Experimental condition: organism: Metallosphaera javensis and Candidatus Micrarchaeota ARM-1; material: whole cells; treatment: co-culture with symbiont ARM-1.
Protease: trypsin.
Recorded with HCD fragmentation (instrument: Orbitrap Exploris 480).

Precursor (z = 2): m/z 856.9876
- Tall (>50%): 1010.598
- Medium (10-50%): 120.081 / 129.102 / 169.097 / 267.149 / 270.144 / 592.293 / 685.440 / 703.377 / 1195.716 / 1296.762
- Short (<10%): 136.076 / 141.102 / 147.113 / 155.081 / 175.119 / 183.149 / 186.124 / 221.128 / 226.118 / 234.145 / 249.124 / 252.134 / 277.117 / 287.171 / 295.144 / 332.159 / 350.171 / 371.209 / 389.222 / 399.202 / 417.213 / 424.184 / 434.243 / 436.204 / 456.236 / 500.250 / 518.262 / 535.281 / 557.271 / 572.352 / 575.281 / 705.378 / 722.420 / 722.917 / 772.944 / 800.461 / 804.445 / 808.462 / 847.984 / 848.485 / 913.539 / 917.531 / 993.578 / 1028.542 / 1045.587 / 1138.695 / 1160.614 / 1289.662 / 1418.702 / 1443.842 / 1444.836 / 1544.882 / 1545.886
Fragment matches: 120.08 (immonium F), 141.10 (a2), 169.10 (b2), 175.12 (y1), 186.12 (int. GK), 221.13 (int. TF-CO), 249.12 (int. TF), 252.13 (b3-H2O), 270.14 (b3), 287.17 (int. TGK), 332.16 (int. TFT-H2O), 350.17 (int. TFT), 399.20 (b4-H2O), 417.21 (b4), 434.24 (int. FTGK), 500.25 (b5-H2O), 518.26 (b5), 557.27 (b6-H2O), 572.35 (y6), 575.28 (b6), 685.44 (y7), 703.38 (b7), 722.42 (y14 2+), 722.92 (y14 2+ 13C), 772.94 (y15 2+), 800.46 (y8), 808.46 (y16 2+), 847.98 (parent-H2O 2+), 848.49 (parent-H2O 2+ 13C), 913.54 (y9), 993.58 (y10-NH3), 1010.60 (y10), 1028.54 (b10), 1138.70 (y11), 1195.72 (y12), 1296.76 (y13), 1443.84 (y14), 1444.84 (y14 13C), 1544.88 (y15), 1545.89 (y15 13C)
Putative IDs: {"PATFTGKPIDLGGLAVR": "99%"}
PTMs: none
Elemental formula: C78H129N21O22
Calculated mass: 1711.9621 Da
Precursor mass error: -0.9 ppm
Share of listed intensity explained: 75%
Cleavages seen: 12 of 16
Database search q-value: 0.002
Measured neutral mass: 1711.961 Da
Order not shown by the fragments: G12-V16